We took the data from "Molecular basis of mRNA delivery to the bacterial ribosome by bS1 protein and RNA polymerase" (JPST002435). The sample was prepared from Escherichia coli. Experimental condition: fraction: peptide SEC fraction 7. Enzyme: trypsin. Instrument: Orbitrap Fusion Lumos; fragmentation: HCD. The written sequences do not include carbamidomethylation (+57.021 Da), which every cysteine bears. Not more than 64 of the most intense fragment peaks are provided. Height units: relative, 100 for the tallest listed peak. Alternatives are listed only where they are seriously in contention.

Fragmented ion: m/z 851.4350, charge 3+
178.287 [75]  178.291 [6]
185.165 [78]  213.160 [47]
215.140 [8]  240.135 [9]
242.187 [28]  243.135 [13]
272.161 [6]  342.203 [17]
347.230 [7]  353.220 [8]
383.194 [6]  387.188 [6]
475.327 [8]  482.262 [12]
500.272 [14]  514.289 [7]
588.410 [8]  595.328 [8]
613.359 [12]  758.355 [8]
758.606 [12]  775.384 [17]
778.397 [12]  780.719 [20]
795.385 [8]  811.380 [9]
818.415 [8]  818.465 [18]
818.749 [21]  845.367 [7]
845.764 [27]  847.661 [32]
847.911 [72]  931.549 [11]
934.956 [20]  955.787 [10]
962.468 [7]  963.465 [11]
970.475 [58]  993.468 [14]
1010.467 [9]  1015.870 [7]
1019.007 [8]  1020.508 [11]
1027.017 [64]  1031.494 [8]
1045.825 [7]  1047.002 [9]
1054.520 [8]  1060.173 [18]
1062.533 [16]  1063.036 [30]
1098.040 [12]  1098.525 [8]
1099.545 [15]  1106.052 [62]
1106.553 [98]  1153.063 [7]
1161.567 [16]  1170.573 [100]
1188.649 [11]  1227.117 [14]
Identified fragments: no assignments
Best match: unassigned